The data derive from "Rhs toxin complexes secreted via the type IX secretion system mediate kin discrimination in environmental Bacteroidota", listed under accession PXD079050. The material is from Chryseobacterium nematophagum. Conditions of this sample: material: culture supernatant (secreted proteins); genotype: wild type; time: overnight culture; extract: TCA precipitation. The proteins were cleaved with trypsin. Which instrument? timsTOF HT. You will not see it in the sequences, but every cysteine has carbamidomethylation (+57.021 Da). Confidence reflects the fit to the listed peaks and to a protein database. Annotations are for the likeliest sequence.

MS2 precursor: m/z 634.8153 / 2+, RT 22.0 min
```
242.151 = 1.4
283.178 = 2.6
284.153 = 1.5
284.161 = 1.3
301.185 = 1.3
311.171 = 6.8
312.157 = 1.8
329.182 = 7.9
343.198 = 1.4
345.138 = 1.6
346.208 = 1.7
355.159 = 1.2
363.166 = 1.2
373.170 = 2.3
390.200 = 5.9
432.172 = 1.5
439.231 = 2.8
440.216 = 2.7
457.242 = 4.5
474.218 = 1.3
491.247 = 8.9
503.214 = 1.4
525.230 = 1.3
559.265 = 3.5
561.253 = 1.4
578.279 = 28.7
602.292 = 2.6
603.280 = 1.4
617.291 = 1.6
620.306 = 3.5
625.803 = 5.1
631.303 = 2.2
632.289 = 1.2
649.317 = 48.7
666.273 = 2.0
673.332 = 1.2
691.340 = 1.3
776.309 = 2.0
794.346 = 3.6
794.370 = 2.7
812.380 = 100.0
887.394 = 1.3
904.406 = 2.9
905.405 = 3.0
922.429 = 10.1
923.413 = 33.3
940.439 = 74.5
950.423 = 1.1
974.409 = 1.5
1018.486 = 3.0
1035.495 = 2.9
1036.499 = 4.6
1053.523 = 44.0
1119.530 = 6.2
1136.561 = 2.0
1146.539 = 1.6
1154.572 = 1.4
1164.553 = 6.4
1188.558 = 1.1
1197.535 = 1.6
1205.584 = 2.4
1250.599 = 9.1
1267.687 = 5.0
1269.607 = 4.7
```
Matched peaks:
m/z 242.151: internal LQ
m/z 301.185: a3
m/z 311.171: b3-H2O
m/z 312.157: b3-NH3
m/z 329.182: b3
m/z 343.198: internal TLQ
m/z 363.166: internal QYA
m/z 373.170: y3-NH3
m/z 390.200: y3
m/z 432.172: internal STNE
m/z 439.231: b4-H2O
m/z 440.216: b4-NH3
m/z 457.242: b4
m/z 474.218: y4-NH3
m/z 491.247: y4
m/z 561.253: y5-NH3
m/z 578.279: y5
m/z 602.292: b5-H2O
m/z 603.280: b5-NH3
m/z 620.306: b5
m/z 625.803: prec-H2O^2
m/z 631.303: y6-H2O
m/z 632.289: y6-NH3
m/z 649.317: y6
m/z 673.332: b6-H2O
m/z 691.340: b6
m/z 794.370: y7-H2O
m/z 812.380: y7
m/z 922.429: y8-H2O
m/z 923.413: y8-NH3
m/z 940.439: y8
m/z 1036.499: y9-NH3
m/z 1053.523: y9
m/z 1136.561: y10-H2O
m/z 1154.572: y10
Proposed sequence: NTLQYASTNEK
How sure: 99%
Calculated mass: 1267.6044 Da; Precursor mass error: +9.1 ppm; Share of listed intensity explained: 84%; Cleavages seen: 8 of 10; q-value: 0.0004; Source protein: DUF4377 domain-containing protein (D1632_09285, A0A3M7LDV6); Organism: Chryseobacterium nematophagum; Precursor neutral mass: 1267.616 Da